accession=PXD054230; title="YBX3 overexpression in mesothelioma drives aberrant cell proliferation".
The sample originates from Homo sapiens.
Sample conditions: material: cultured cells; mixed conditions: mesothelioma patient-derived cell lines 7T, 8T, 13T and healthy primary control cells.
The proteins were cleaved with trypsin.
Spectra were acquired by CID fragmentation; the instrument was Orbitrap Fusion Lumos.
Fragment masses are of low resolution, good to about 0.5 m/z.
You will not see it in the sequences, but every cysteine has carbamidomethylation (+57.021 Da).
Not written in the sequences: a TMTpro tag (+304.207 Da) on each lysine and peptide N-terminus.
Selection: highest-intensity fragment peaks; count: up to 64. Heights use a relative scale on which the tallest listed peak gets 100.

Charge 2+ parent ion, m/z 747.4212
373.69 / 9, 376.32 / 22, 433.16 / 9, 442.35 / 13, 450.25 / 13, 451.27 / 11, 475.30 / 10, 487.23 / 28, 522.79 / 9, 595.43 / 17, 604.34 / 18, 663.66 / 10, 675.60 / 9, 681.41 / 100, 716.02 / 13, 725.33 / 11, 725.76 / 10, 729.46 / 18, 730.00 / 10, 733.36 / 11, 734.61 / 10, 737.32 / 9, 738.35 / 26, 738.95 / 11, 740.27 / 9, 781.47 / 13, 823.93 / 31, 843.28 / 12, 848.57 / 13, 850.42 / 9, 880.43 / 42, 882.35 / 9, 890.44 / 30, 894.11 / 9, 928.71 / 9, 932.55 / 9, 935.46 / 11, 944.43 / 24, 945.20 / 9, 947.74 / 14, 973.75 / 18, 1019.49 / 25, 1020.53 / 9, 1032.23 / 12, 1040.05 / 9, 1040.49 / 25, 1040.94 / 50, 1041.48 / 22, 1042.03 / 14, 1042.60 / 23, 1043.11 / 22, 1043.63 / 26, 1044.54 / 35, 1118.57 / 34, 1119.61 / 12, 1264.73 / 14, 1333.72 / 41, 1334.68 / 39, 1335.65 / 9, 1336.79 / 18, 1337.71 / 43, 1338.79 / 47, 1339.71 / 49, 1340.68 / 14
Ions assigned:
y3: 450.25
y8: 890.44
y9: 1019.49
y10: 1118.57
b1: 376.32
b2: 475.30
b3: 604.34
b8: 1044.54
y3-NH3: 433.16
p-H2O++: 738.35
y9 M+1: 1020.53
y10 M+1: 1119.61
Plausible peptides:
1) AVEAAQVAFQR | 99%
Precursor mass error: -3.0 ppm
Backbone bonds with an ion: 4 of 10
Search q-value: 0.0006
Source protein: Retinaldehyde dehydrogenase 3 (ALDH1A3, P47895)
Location: 74-84
Taxon: Homo sapiens
Order taken from the database: A4-A8, F9-R11